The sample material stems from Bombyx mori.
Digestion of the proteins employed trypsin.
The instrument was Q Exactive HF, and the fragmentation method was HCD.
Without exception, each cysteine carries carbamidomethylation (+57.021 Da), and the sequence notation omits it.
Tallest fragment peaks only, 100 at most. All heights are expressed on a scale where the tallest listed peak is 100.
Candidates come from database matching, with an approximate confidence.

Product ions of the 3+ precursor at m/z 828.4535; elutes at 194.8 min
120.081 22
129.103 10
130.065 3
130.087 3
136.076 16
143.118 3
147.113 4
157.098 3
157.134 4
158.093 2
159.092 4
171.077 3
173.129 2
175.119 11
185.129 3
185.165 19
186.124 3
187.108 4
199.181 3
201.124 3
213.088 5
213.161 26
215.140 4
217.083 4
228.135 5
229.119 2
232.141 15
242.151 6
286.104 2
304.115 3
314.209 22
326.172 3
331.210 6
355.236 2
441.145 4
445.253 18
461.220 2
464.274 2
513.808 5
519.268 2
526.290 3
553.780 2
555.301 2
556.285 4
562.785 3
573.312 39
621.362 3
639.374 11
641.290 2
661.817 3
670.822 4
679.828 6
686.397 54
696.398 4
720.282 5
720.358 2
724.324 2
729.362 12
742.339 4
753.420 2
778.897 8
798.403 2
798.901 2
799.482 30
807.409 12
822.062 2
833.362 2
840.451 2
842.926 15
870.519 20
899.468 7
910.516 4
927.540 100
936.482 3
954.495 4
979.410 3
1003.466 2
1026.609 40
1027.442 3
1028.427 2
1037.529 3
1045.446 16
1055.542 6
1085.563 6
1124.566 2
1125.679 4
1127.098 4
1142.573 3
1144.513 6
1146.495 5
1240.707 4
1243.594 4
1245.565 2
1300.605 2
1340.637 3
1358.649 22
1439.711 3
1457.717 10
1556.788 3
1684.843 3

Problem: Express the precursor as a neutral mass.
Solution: Using (m/z − 1.00728) × 3, the mass is 2482.339 Da.

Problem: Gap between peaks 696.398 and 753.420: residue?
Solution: The difference is 57.022, which corresponds to glycine (G), residue mass 57.021.

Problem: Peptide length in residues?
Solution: Number of residues: 25.

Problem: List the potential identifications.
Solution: VLTPDLGGSNTSTDVVGAILQNVGR
Certainty: firm, 99%

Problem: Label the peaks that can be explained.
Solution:
| m/z | ion |
|---|---|
| 175.12 | y1 +R |
| 232.14 | y2 +G |
| 331.21 | y3 +V |
| 445.25 | y4 +N |
| 573.31 | y5 +Q |
| 686.40 | y6 +L |
| 799.48 | y7 +I |
| 870.52 | y8 +A |
| 927.54 | y9 +G |
| 464.27 | y9++ |
| 1026.61 | y10 +V |
| 513.81 | y10++ |
| 1125.68 | y11 +V |
| 1240.71 | y12 +D |
| 1085.56 | y22++ |
| 213.16 | b2 +VL |
| 314.21 | b3 +T |
| 526.29 | b5 +PD |
| 639.37 | b6 +L |
| 696.40 | b7 +G |
| 753.42 | b8 +G |
| 840.45 | b9 +S |
| 954.50 | b10 +N |
| 1055.54 | b11 +T |
| 1142.57 | b12 +S |
| 1358.65 | b14 +TD |
| 1457.72 | b15 +V |
| 1556.79 | b16 +V |
| 1684.84 | b18 +GA |
| 158.09 | y1-NH3 |
| 556.29 | y5-NH3 |
| 910.52 | y9-NH3 |
| 621.36 | b6-H2O |
| 936.48 | b10-H2O |
| 1037.53 | b11-H2O |
| 1124.57 | b12-H2O |
| 1340.64 | b14-H2O |
| 1439.71 | b15-H2O |
| 185.17 | a2 |
| 129.10 | VG-CO internal |
| 157.10 | VG internal |
| 157.13 | AI-CO internal |
| 185.13 | AI internal |
| 201.12 | DL-CO internal |
| 213.09 | PD internal |
| 215.14 | LT internal |
| 217.08 | TD internal |
| 228.14 | LGG internal |
| 229.12 | DL internal |
| 242.15 | LQ internal |
| 286.10 | STD-H2O internal |
| 304.12 | STD internal |
| 326.17 | PDL internal |
| 355.24 | ILQ internal |

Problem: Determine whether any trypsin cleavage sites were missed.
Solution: Missed cleavages: none.

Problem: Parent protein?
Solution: Isocitrate dehydrogenase (100329146, D2Y061), residues 363 to 387.

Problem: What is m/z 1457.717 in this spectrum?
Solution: m/z 1457.717 is b15: the first 15 residues (VLTPDLGGSNTSTDV), charge 1+.

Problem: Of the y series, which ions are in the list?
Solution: y1, y2, y3, y4, y5, y6, y7, y8, y9, y10, y11, y12 and y22.